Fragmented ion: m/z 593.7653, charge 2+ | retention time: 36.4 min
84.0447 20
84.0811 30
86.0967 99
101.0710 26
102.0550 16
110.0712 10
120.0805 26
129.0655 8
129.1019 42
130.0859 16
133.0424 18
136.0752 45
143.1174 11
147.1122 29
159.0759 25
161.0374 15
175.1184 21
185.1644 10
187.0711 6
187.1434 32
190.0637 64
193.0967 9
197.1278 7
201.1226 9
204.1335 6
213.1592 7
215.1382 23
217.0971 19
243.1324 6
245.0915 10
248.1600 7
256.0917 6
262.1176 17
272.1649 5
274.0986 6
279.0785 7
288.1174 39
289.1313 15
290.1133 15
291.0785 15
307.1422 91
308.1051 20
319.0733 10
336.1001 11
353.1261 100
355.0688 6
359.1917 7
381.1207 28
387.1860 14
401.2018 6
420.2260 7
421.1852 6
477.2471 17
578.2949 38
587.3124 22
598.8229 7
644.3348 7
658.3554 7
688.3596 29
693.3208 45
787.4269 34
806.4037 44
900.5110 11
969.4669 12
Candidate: [Carbamidomethyl]-C[Carbamidomethyl]YIDTGIC[Carbamidomethyl]K
Reliability: 0.75
Also possible: anything else (0.25)
Measured neutral mass: 1185.516 Da
Explained peaks:
84.0447 20 n/a
84.0811 30 K-NH3 immonium
86.0967 99 L/I immonium
101.0710 26 n/a
102.0550 16 n/a
110.0712 10 n/a
120.0805 26 n/a
129.0655 8 n/a
129.1019 42 y1-H2O
130.0859 16 y1-NH3
133.0424 18 C(cam) immonium
136.0752 45 Y immonium
143.1174 11 n/a
147.1122 29 y1
159.0759 25 internal-TG
161.0374 15 n/a
175.1184 21 n/a
185.1644 10 n/a
187.0711 6 n/a
187.1434 32 n/a
190.0637 64 a1
193.0967 9 n/a
197.1278 7 n/a
201.1226 9 n/a
204.1335 6 n/a
213.1592 7 n/a
215.1382 23 n/a
217.0971 19 n/a
243.1324 6 n/a
245.0915 10 n/a
248.1600 7 n/a
256.0917 6 n/a
262.1176 17 n/a
272.1649 5 n/a
274.0986 6 n/a
279.0785 7 n/a
288.1174 39 n/a
289.1313 15 y2-H2O
290.1133 15 y2-NH3
291.0785 15 n/a
307.1422 91 y2
308.1051 20 n/a
319.0733 10 n/a
336.1001 11 n/a
353.1261 100 a2
355.0688 6 n/a
359.1917 7 n/a
381.1207 28 b2
387.1860 14 internal-IDTG
401.2018 6 n/a
420.2260 7 y3
421.1852 6 n/a
477.2471 17 y4
578.2949 38 y5
587.3124 22 n/a
598.8229 7 n/a
644.3348 7 n/a
658.3554 7 n/a
688.3596 29 n/a
693.3208 45 y6
787.4269 34 n/a
806.4037 44 y7
900.5110 11 n/a
969.4669 12 y8

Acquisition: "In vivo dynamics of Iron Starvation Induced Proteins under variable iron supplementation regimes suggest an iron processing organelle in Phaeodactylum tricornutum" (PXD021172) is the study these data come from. The sample under study is from Phaeodactylum tricornutum. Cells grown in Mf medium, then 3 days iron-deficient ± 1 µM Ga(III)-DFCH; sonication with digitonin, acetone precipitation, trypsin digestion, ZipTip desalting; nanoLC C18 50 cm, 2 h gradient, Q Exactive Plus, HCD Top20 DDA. Proteins were subjected to digestion with trypsin. Mass spectrometer used: Q Exactive Plus.